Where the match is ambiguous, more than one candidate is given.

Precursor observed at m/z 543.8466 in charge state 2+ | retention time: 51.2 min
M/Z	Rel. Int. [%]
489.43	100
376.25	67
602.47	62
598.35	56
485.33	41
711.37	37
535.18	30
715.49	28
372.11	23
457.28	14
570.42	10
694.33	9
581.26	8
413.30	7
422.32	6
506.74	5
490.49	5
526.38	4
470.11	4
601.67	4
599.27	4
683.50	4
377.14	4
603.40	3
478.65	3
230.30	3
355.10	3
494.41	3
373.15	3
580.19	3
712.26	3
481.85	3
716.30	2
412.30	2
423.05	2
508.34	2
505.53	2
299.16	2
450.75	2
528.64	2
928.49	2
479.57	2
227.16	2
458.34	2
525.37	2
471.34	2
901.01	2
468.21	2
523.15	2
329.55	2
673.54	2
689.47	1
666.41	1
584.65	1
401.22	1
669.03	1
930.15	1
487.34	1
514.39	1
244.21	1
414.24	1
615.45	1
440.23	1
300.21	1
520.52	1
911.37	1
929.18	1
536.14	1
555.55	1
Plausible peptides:
#1 WGQIILK(+229.16): 99%
PTMs: a TMT 6/10/11-plex tag on K7 | Monoisotopic mass: 1085.6800 Da | Error: -1.2 ppm | Matched intensity: 85% | Bonds covered: 5 of 6 | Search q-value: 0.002 | Species: Mus musculus | Precursor neutral mass: 1085.679 Da | Order not fixed by the main ion series: W1-G2
Fragment matches: 355.10 = b3-NH3+; 372.11 = b3+; 373.15 = b3+ 13C; 376.25 = y1+; 377.14 = y1+ 13C; 422.32 = y5++; 457.28 = a4+; 485.33 = b4+; 489.43 = y2+; 490.49 = y2+ 13C; 535.18 = precursor-H2O++; 570.42 = a5+; 581.26 = b5-NH3+; 598.35 = b5+; 599.27 = b5+ 13C; 602.47 = y3+; 603.40 = y3+ 13C; 683.50 = a6+; 694.33 = b6-NH3+; 711.37 = b6+; 712.26 = b6+ 13C; 715.49 = y4+; 716.30 = y4+ 13C

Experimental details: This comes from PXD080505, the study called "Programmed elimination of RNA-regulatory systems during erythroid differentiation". Organisms in this study: Homo sapiens and Mus musculus. Recorded for this sample: material: sorted blood reticulocytes; method: TMT multiplexed, SPS-MS3 with FAIMS; fraction: BPRP fraction 12. Proteins were proteolysed with trypsin. Fragmentation technique: CID. Expect fragment mass errors of up to 0.5 m/z.